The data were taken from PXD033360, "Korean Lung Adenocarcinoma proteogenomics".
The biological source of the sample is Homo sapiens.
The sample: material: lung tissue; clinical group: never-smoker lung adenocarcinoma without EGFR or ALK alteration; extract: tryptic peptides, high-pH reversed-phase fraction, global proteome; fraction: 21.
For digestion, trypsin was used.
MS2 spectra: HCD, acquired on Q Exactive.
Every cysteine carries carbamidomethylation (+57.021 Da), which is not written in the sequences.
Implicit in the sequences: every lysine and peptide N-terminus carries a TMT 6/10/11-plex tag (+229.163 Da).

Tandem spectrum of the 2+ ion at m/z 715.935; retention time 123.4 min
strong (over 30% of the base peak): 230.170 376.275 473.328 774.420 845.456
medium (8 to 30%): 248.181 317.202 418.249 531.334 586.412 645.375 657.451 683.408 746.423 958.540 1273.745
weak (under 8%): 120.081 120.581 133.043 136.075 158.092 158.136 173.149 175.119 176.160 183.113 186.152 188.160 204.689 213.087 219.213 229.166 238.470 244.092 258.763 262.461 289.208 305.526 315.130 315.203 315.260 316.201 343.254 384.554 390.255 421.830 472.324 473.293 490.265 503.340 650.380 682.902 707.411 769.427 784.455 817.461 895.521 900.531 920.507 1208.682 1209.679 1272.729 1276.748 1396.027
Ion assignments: y2 473.328, cleaved tag 230.170, b6 845.456, b5 774.420, y1 376.275, b7 958.540, b2 418.249, b1 317.202, b4 645.375, b3 531.334, a5 746.423, y3 586.412, y4 657.451, y6 900.531, int(NEA) 315.130, a1 289.208, a3 503.340, a2 390.255, a6 817.461, int(NE) 244.092
Leading candidate: STINEALPK
How sure: confident, 99%
Elemental formula: C58[13C]8H113N13[15N]2O19; Calculated monoisotopic mass: 1429.8546 Da; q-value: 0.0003; Protein match: RalBP1-associated Eps domain-containing protein 2 (REPS2, Q8NFH8); Protein positions: 430-438; Taxon: Homo sapiens; Neutral mass: 1429.855 Da; Order not shown by the fragments: none